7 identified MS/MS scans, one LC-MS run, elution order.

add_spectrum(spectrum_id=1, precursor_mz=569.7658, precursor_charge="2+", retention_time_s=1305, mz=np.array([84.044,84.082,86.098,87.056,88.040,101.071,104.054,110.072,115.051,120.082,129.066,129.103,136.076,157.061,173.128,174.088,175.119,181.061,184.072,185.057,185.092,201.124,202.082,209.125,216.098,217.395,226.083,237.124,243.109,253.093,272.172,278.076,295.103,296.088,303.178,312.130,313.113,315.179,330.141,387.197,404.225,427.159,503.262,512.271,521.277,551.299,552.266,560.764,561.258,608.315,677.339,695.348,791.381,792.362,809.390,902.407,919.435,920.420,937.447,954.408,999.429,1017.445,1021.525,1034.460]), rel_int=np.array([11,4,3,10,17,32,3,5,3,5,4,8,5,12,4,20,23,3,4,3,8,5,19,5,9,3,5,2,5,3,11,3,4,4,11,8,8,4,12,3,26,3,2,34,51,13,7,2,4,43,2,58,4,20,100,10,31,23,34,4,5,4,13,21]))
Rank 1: NSQNSGFTQR, very strong
Bond coverage: 8 of 9
Protein's organism: Homo sapiens
Neutral mass: 1137.517 Da
Residues the ladder does not order: N1-S2
Labelled peaks: 84.044 [immonium Q-NH3] | 87.056 [a1+] | 101.071 [immonium Q] | 120.082 [immonium F] | 174.088 [a2+] | 175.119 [y1+] | 184.072 [b2-H2O+] | 185.057 [b2-NH3+] | 202.082 [b2+] | 216.098 [internal SQ] | 243.109 [internal QN] | 303.178 [y2+] | 312.130 [b3-H2O+] | 313.113 [b3-NH3+] | 330.141 [b3+] | 387.197 [y3-NH3+] | 404.225 [y3+] | 427.159 [b4-NH3+] | 551.299 [y4+] | 560.764 [p-H2O++] | 561.258 [p-NH3++] | 608.315 [y5+] | 677.339 [y6-H2O+] | 695.348 [y6+] | 791.381 [y7-H2O+] | 792.362 [y7-NH3+] | 809.390 [y7+] | 919.435 [y8-H2O+] | 920.420 [y8-NH3+] | 937.447 [y8+]

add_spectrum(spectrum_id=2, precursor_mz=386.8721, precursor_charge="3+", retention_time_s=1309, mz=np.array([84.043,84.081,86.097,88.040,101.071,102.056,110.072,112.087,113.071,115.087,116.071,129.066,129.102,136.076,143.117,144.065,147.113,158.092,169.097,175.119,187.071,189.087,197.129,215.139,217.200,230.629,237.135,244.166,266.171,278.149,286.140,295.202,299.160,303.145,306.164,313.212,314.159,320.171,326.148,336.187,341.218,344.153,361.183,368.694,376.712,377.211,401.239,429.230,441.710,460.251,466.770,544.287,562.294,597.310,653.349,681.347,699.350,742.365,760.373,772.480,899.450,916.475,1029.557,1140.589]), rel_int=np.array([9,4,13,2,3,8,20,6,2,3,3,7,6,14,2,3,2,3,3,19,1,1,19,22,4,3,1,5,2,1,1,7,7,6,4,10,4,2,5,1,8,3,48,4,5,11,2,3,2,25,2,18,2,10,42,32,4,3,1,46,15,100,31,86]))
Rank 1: EIYRHVGER, very strong
Bond coverage: 7 of 8
Protein's organism: Homo sapiens
Neutral mass: 1157.594 Da
Residues the ladder does not order: G7-E8
Labelled peaks: 86.097 [immonium L/I] | 102.056 [a1+] | 110.072 [immonium H] | 112.087 [immonium R-NH3] | 136.076 [immonium Y] | 158.092 [y1-NH3+] | 175.119 [y1+] | 187.071 [internal GE] | 215.139 [a2+] | 230.629 [y4++] | 237.135 [internal HV] | 286.140 [internal VGE] | 299.160 [y5++] | 306.164 [y7+++] | 320.171 [internal YR] | 344.153 [y3-NH3+] | 361.183 [y3+] | 368.694 [y6-NH3++] | 377.211 [y6++] | 460.251 [y4+] | 544.287 [b4-H2O+] | 562.294 [b4+] | 597.310 [y5+] | 681.347 [b5-H2O+] | 699.350 [b5+] | 899.450 [y7-NH3+] | 916.475 [y7+] | 1029.557 [y8+]

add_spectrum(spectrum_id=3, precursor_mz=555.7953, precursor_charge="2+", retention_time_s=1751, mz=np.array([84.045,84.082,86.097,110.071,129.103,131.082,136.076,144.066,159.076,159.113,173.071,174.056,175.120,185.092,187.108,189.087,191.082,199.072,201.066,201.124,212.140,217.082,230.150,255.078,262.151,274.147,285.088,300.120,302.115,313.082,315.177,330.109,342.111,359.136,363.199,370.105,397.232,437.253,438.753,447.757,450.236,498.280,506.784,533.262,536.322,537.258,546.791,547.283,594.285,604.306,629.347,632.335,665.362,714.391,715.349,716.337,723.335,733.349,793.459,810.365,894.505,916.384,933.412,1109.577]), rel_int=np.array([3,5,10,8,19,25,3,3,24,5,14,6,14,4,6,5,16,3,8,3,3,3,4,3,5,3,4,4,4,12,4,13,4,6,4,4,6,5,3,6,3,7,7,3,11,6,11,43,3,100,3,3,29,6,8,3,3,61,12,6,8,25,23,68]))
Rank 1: DTTKEVVYR, very strong
Bond coverage: 7 of 8
Protein's organism: Homo sapiens
Neutral mass: 1109.576 Da
Residues the ladder does not order: V7-Y8
Labelled peaks: 84.045 [immonium E-H2O] | 84.082 [immonium K-NH3] | 136.076 [immonium Y] | 175.120 [y1+] | 189.087 [a2+] | 199.072 [b2-H2O+] | 217.082 [b2+] | 300.120 [b3-H2O+] | 397.232 [y6++] | 437.253 [y3+] | 438.753 [y7-H2O++] | 447.757 [y7++] | 498.280 [y8++] | 536.322 [y4+] | 546.791 [p-H2O++] | 547.283 [p-NH3++] | 665.362 [y5+] | 793.459 [y6+] | 894.505 [y7+]

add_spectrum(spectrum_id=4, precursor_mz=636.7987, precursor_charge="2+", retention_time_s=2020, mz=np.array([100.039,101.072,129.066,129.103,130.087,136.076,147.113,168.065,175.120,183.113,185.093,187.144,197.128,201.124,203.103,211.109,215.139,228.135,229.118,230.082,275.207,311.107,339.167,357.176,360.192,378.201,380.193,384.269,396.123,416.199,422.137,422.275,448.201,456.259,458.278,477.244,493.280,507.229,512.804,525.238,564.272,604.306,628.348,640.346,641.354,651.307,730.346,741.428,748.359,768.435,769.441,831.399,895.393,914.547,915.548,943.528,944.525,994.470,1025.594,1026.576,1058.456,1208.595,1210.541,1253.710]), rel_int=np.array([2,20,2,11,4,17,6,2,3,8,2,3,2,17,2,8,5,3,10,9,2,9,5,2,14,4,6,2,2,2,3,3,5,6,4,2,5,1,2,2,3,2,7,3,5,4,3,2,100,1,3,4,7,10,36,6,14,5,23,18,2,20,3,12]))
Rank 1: LTYM[+15.9949]PSSSGSAR, very strong
Bond coverage: 7 of 11
Protein's organism: Homo sapiens
Neutral mass: 1271.583 Da
Residues the ladder does not order: L1-T2, S8-A11
Labelled peaks: 136.076 [immonium Y] | 175.120 [y1+] | 187.144 [a2+] | 197.128 [b2-H2O+] | 215.139 [b2+] | 360.192 [b3-H2O+] | 378.201 [b3+] | 416.199 [y9-CH4SO++] | 448.201 [y9++] | 477.244 [y5+] | 507.229 [b4-H2O+] | 525.238 [b4+] | 564.272 [y6+] | 651.307 [y7+] | 730.346 [y8-H2O+] | 748.359 [y8+] | 831.399 [y9-CH4SO+] | 895.393 [y9+] | 1058.456 [y10+]

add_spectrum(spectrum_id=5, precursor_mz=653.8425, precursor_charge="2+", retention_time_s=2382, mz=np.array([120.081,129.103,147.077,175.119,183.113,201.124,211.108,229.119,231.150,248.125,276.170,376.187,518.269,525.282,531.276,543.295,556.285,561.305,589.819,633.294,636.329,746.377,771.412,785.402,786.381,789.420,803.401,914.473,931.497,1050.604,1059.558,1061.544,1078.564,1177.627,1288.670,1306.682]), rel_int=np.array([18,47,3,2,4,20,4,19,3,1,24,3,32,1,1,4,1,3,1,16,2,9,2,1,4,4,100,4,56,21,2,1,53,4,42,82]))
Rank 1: EVFKGIDNRTQ, very strong
Bond coverage: 9 of 10
Neutral mass: 1305.670 Da
Residues the ladder does not order: N8-R9
Labelled peaks: 120.081 [immonium F] | 147.077 [y1+] | 201.124 [a2+] | 211.108 [b2-H2O+] | 229.119 [b2+] | 248.125 [y2+] | 276.170 [internal FK] | 376.187 [b3+] | 518.269 [y4+] | 531.276 [y9-NH3++] | 543.295 [b5-H2O+] | 561.305 [b5+] | 633.294 [y5+] | 746.377 [y6+] | 771.412 [b7-H2O+] | 786.381 [y7-NH3+] | 789.420 [b7+] | 803.401 [y7+] | 914.473 [y8-NH3+] | 931.497 [y8+] | 1059.558 [b9+] | 1061.544 [y9-NH3+] | 1078.564 [y9+] | 1177.627 [y10+] | 1306.682 [p+]

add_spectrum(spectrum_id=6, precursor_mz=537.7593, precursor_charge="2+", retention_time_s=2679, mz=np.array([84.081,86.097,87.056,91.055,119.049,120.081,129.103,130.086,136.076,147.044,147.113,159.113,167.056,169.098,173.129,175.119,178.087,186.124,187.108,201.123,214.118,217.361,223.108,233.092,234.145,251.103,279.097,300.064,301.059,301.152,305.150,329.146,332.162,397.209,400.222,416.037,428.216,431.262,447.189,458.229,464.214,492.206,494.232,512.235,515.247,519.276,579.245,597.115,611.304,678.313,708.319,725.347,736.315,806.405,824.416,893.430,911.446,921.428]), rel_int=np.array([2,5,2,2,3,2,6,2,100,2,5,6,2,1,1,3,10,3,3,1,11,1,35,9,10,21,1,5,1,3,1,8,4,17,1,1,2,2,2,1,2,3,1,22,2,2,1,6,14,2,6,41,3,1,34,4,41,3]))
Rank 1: YSVNVDYSK, very strong
Bond coverage: 8 of 8
Protein's organism: Homo sapiens
Neutral mass: 1073.504 Da
Residues the ladder does not order: none
Labelled peaks: 84.081 [immonium K-NH3] | 87.056 [immonium N] | 129.103 [y1-H2O+] | 130.086 [y1-NH3+] | 136.076 [immonium Y] | 147.113 [y1+] | 159.113 [internal SV-CO] | 169.098 [internal SV-H2O] | 186.124 [internal VN-CO] | 187.108 [internal SV] | 214.118 [internal VN] | 223.108 [a2+] | 233.092 [b2-H2O+] | 234.145 [y2+] | 251.103 [b2+] | 279.097 [internal DY] | 301.152 [internal SVN] | 329.146 [internal NVD] | 332.162 [b3-H2O+] | 397.209 [y3+] | 400.222 [internal SVNV] | 428.216 [internal VNVD] | 447.189 [b4-NH3+] | 464.214 [b4+] | 492.206 [internal NVDY] | 512.235 [y4+] | 611.304 [y5+] | 678.313 [b6+] | 708.319 [y6-NH3+] | 725.347 [y6+] | 806.405 [y7-H2O+] | 824.416 [y7+] | 893.430 [y8-H2O+] | 911.446 [y8+]

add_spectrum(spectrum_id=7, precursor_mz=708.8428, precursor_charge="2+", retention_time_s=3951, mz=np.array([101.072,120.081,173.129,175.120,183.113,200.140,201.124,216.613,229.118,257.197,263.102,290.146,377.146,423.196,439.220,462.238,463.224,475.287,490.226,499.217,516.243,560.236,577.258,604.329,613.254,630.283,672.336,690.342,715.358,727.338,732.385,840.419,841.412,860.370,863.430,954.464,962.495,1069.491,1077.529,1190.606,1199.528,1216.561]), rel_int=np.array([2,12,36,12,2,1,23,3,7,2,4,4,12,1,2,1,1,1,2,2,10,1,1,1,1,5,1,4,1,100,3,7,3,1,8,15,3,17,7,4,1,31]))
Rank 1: TVFDNLPNPEDR, very strong
Bond coverage: 9 of 11
Protein's organism: Bos taurus
Neutral mass: 1415.671 Da
Residues the ladder does not order: T1-V2, P9-E10
Labelled peaks: 120.081 [immonium F] | 173.129 [a2+] | 175.120 [y1+] | 183.113 [b2-H2O+] | 201.124 [b2+] | 263.102 [internal FD] | 290.146 [y2+] | 377.146 [internal FDN] | 463.224 [b4+] | 490.226 [internal FDNL] | 499.217 [y4-NH3+] | 516.243 [y4+] | 560.236 [b5-NH3+] | 577.258 [b5+] | 613.254 [y5-NH3+] | 630.283 [y5+] | 672.336 [b6-H2O+] | 690.342 [b6+] | 727.338 [y6+] | 840.419 [y7+] | 954.464 [y8+] | 1069.491 [y9+] | 1199.528 [y10-NH3+] | 1216.561 [y10+]

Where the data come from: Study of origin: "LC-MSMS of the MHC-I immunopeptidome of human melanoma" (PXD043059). The sample material stems from Homo sapiens. Sample details: extract: MHC class I immunoprecipitated peptides. The peptides were analyzed without enzymatic digestion. Data were collected on orbitrap.